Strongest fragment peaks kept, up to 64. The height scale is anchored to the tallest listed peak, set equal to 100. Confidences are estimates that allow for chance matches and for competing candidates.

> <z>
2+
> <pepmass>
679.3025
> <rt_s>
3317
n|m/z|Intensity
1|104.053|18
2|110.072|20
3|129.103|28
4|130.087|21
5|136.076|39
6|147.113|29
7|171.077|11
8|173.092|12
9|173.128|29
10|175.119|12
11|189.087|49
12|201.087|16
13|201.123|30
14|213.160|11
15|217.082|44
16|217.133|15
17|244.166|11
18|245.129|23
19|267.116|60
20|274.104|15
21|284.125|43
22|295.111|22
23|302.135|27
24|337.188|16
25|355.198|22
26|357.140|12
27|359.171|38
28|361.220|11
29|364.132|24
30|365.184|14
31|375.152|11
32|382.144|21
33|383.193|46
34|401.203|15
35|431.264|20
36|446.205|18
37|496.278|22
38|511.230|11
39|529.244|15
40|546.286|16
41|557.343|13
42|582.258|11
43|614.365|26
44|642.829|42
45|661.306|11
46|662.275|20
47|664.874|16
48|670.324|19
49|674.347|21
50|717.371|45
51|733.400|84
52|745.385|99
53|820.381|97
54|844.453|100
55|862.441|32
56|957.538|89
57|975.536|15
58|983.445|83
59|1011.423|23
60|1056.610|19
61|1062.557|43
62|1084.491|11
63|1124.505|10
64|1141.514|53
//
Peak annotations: 175.119: y1, 361.220: y3, 557.343: y5, 614.365: y6, 717.371: y7, 820.381: y8, 983.445: y9, 1084.491: y10, 1141.514: y11, 217.082: b2, 274.104: b3, 375.152: b4, 357.140: b4-H2O, 189.087: a2, 136.076: Imm-Y
Best candidate: SEGTYCCGPVSVR
Match probability: 90%
Modified residues: none | Formula: C55H88N16O20S2 | Monoisotopic mass: 1356.5802 Da | Intensity explained: 28% | Backbone bonds with an ion: 9 of 12 | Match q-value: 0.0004 | Source protein: Protein-glutamine gamma-glutamyltransferase 2 (Tgm2, P21981) | Location: 365-377 | Organism: Mus musculus | Order not shown by the fragments: S1-E2, P9-V10, S11-V12

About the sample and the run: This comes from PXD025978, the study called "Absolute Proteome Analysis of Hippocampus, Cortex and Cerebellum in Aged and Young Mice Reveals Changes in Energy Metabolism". The biological material was derived from Mus musculus. The enzyme used for digestion was trypsin. How were the spectra acquired? On Q Exactive HF, using HCD.